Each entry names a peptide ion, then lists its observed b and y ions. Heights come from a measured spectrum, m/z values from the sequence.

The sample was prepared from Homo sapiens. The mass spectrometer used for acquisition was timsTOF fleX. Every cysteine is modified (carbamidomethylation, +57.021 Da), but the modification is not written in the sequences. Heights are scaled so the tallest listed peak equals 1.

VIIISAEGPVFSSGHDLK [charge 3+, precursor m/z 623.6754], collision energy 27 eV
[213.160,0.748] [b2]
[260.197,0.409] [y2]
[326.244,1.000] [b3]
[375.224,0.348] [y3]
[439.328,0.800] [b4]
[495.256,0.774] [y9^2+]
[526.360,0.461] [b5]
[572.293,0.765] [y11^2+]
[636.815,0.539] [y12^2+]
[656.336,0.548] [y6]
[715.849,0.826] [y14^2+]
[743.368,0.565] [y7]
[772.391,0.756] [y15^2+]
[828.933,0.756] [y16^2+]
[890.437,0.087] [y8]
[1086.558,0.226] [y10]

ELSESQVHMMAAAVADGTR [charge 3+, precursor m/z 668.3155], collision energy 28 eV
[243.134,0.112] [b2]
[330.166,0.132] [b3]
[333.188,0.173] [y3]
[380.701,0.226] [y8^2+]
[448.215,0.199] [y4]
[459.209,0.140] [b4]
[519.252,0.539] [y5]
[547.260,0.154] [y11^2+]
[586.757,0.185] [b10^2+]
[615.790,0.281] [y12^2+]
[618.321,0.299] [y6]
[622.276,0.130] [b11^2+]
[657.794,0.293] [b12^2+]
[665.324,0.177] [y13^2+]
[674.299,0.075] [b6]
[689.358,0.317] [y7]
[693.313,0.222] [b13^2+]
[729.353,0.146] [y14^2+]
[742.847,0.018] [b14^2+]
[760.395,0.242] [y8]
[772.869,0.421] [y15^2+]
[773.368,0.427] [b7]
[831.432,0.264] [y9]
[837.390,0.140] [y16^2+]
[880.906,1.000] [y17^2+]
[937.448,0.189] [y18^2+]
[962.472,0.098] [y10]
[1093.513,0.077] [y11]
[1172.507,0.047] [b10]
[1230.572,0.081] [y12]
[1243.545,0.130] [b11]
[1314.582,0.073] [b12]
[1385.619,0.049] [b13]

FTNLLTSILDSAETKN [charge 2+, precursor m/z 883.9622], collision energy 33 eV
[261.156,0.785] [y2]
[362.203,0.517] [y3]
[363.166,0.750] [b3]
[476.250,0.785] [b4]
[491.246,0.509] [y4]
[562.283,0.638] [y5]
[589.334,0.569] [b5]
[649.315,0.440] [y6]
[690.382,0.638] [b6]
[764.342,0.543] [y7]
[877.426,1.000] [y8]
[890.498,0.414] [b8]
[1003.582,0.362] [b9]
[1077.542,0.440] [y10]
[1178.590,0.181] [y11]
[1276.678,0.181] [b12]
[1291.674,0.216] [y12]
[1404.758,0.293] [y13]
[1506.769,0.078] [b14]

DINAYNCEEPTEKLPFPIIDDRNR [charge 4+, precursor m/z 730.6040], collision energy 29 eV
[343.161,1.000] [b3]
[414.198,0.452] [b4]
[577.262,0.260] [b5]
[621.833,0.952] [y10^2+]
[675.317,0.115] [y5]
[691.305,0.250] [b6]
[788.401,0.452] [y6]
[806.944,0.414] [y13^2+]
[857.468,0.817] [y14^2+]
[970.515,0.789] [y16^2+]
[1035.037,0.519] [y17^2+]
[1109.420,0.192] [b9]
[1115.052,0.231] [y18^2+]
[1253.605,0.404] [y20^2+]

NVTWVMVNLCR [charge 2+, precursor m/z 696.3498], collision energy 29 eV
[214.119,0.740] [b2]
[315.166,0.683] [b3]
[448.234,0.481] [y3]
[501.246,0.961] [b4]
[562.277,0.683] [y4]
[600.314,0.414] [b5]
[661.345,0.808] [y5]
[731.354,0.260] [b6]
[792.385,0.567] [y6]
[830.423,0.529] [b7]
[891.454,1.000] [y7]
[944.466,0.548] [b8]
[1057.550,0.087] [b9]
[1077.533,0.702] [y8]
[1178.581,0.481] [y9]

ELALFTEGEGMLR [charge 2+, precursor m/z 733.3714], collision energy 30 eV
[314.171,1.000] [b3]
[427.255,0.656] [b4]
[574.324,0.548] [b5]
[605.308,0.817] [y5]
[662.329,0.258] [y6]
[675.371,0.247] [b6]
[791.372,0.409] [y7]
[804.414,0.505] [b7]
[892.419,0.753] [y8]
[1039.488,0.516] [y9]
[1152.572,0.731] [y10]
[1223.609,0.667] [y11]

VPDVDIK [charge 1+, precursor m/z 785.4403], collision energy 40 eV
[312.155,0.229] [b3]
[375.224,0.448] [y3]
[411.224,0.338] [b4]
[474.292,0.323] [y4]
[526.251,1.000] [b5]
[589.319,0.259] [y5]
[639.335,0.224] [b6]
[686.372,0.318] [y6]

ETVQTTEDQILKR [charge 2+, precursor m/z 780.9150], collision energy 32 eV
[303.214,0.791] [y2]
[330.166,0.774] [b3]
[416.298,0.823] [y3]
[657.441,0.823] [y5]
[772.468,1.000] [y6]
[901.510,0.629] [y7]
[904.389,0.774] [b8]
[1002.558,0.145] [y8]
[1103.605,0.693] [y9]
[1231.664,0.936] [y10]

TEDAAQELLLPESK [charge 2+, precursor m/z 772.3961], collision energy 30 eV
[460.240,0.909] [y4]
[488.199,0.602] [b5]
[573.324,0.886] [y5]
[616.257,0.557] [b6]
[686.408,1.000] [y6]
[745.300,0.955] [b7]
[799.492,0.773] [y7]
[928.535,0.648] [y8]
[971.468,0.557] [b9]
[1056.594,0.682] [y9]
[1084.552,0.648] [b10]
[1198.668,0.432] [y11]
[1313.695,0.386] [y12]

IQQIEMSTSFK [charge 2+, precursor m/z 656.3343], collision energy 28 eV
[242.150,0.875] [b2]
[370.208,1.000] [b3]
[482.261,0.388] [y4]
[612.335,0.540] [b5]
[700.333,0.349] [y6]
[829.376,0.382] [y7]
[942.460,0.316] [y8]
[1070.519,0.816] [y9]